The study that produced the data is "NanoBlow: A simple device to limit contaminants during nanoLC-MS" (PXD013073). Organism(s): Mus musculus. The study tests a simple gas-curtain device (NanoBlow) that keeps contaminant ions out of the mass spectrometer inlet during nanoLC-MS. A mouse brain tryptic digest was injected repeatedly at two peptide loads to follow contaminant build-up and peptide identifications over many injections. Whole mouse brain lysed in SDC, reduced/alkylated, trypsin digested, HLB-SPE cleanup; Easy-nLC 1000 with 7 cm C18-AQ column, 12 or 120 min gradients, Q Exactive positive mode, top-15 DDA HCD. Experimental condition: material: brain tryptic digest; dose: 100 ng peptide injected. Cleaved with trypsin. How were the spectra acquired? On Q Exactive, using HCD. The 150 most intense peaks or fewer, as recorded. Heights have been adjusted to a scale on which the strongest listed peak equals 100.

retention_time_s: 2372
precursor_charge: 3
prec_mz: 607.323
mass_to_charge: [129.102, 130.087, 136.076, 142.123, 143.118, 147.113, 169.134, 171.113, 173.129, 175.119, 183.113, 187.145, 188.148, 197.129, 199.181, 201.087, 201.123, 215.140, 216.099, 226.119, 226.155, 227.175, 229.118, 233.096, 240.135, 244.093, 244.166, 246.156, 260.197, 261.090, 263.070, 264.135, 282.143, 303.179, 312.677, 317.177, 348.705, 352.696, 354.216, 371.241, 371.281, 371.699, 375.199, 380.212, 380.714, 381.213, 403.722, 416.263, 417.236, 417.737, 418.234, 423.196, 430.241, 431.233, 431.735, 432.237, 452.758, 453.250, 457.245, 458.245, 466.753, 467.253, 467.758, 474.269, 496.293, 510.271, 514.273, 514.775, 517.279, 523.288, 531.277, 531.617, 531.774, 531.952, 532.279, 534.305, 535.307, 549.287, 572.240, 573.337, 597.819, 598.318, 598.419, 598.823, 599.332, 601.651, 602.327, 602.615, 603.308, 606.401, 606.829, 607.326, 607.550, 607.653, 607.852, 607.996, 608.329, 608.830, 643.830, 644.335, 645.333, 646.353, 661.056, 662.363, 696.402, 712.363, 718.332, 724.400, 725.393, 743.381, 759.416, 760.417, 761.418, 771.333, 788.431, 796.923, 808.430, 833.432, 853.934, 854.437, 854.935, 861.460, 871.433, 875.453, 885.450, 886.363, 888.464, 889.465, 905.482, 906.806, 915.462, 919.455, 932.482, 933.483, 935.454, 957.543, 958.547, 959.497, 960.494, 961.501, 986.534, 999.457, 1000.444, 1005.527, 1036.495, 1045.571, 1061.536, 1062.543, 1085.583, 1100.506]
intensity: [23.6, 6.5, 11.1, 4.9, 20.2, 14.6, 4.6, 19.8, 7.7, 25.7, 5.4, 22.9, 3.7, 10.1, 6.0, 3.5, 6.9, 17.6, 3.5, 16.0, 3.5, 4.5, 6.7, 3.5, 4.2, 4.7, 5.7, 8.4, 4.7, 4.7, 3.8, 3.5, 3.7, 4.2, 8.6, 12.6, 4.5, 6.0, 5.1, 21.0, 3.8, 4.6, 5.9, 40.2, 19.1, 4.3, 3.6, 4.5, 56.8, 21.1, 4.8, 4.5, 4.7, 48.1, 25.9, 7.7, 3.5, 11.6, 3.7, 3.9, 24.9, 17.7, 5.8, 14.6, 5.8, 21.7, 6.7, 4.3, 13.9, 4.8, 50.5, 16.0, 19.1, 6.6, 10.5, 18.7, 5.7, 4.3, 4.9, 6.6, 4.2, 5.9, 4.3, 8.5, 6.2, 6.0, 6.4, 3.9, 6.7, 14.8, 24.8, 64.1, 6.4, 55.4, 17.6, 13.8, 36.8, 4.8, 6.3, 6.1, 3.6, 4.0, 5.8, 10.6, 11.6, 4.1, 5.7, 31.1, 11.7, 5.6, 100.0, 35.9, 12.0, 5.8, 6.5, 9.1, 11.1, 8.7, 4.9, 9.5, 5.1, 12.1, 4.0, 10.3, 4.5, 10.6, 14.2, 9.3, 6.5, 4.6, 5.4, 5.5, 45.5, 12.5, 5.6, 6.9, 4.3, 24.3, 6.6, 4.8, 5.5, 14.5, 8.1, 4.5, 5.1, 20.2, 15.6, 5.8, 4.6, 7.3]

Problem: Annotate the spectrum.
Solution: 136.08: immonium Y, 169.13: internal-PV-CO, 175.12: y1, 197.13: internal-PV, 201.09: internal-AE, 201.12: a2, 226.12: internal-PQ, 229.12: b2, 354.22: y3-NH3, 371.24: y3, 371.70: y6-NH3^2, 380.21: y6^2, 380.71: y6^2 M+1, 381.21: y6^2 M+2, 431.23: b7^2, 431.74: b7^2 M+1, 432.24: b7^2 M+2, 466.75: b8^2, 467.25: b8^2 M+1, 467.76: b8^2 M+2, 496.29: internal-ERPI, 517.28: y4-NH3, 531.28: b9^2, 531.77: b9^2 M+1, 532.28: b9^2 M+2, 534.31: y4, 535.31: y4 M+1, 601.65: precursor-NH3^3, 607.33: precursor^3, 643.83: b11^2, 644.34: b11^2 M+1, 645.33: internal-PIHAEP, 662.36: y5, 696.40: a6, 724.40: b6, 759.42: y6, 760.42: y6 M+1, 761.42: y6 M+2, 853.93: y14^2, 854.44: y14^2 M+1, 854.94: y14^2 M+2, 861.46: b7, 871.43: y7-NH3, 888.46: y7, 889.47: y7 M+1, 915.46: b8-NH3, 959.50: y8, 960.49: y8 M+1, 961.50: y8 M+2, 1061.54: b9, 1062.54: b9 M+1

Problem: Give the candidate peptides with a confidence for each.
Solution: LDERPIHAEPQYPVR [firm]

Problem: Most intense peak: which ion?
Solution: m/z 759.416 = y6; the last 6 residues (PQYPVR), charge 1+.

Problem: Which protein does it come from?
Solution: Cadherin-2 (Cdh2, P15116), residues 809 to 823.

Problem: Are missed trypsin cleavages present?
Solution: Zero.

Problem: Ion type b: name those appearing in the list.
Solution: b2, b6, b7, b8, b9 and b11.